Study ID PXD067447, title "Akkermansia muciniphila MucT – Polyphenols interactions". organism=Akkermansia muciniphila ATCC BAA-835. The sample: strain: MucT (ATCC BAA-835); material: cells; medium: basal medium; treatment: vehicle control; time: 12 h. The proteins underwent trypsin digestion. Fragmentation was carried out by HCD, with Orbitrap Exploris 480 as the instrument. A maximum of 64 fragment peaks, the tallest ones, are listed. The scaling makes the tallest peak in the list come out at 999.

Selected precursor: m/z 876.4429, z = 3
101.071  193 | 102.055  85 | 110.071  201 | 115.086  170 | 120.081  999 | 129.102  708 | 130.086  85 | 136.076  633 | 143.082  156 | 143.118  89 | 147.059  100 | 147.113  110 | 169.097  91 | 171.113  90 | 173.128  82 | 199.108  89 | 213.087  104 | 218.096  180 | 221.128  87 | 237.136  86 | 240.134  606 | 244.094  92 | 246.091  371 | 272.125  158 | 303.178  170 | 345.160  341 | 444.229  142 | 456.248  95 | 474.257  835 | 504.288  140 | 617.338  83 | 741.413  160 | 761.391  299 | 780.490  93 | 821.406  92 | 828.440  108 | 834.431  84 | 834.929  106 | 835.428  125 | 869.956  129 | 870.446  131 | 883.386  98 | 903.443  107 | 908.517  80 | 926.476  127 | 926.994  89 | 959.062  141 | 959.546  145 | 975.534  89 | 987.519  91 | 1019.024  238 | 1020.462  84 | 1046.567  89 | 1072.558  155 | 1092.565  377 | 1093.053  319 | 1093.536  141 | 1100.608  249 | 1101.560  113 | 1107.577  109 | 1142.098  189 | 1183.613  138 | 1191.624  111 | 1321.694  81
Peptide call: AC(pam)VVFGQIADQLQHAFSPAVPTEK
Assignment confidence: 40%
Competing matches: none close
Ions assigned:
101.07 Q immonium
102.06 E immonium
110.07 H immonium
120.08 F immonium
129.10 y1-H2O
130.09 y1-NH3
143.12 int. AV-CO
147.11 y1
169.10 int. PA
171.11 int. AV
199.11 int. PT
218.10 a2
244.09 int. DQ
246.09 b2
345.16 b3
444.23 b4
456.25 y4-H2O
474.26 y4
741.41 y7
828.44 y8
834.43 y15(2+)
834.93 y15(2+) M+1
835.43 y15(2+) M+2
869.96 y16(2+)
870.45 p-H2O(3+)
926.48 y17(2+)
1019.02 y19(2+)
1046.57 y10
1092.57 y20(2+)
1142.10 y21(2+)
1183.61 y11
1191.62 y22(2+)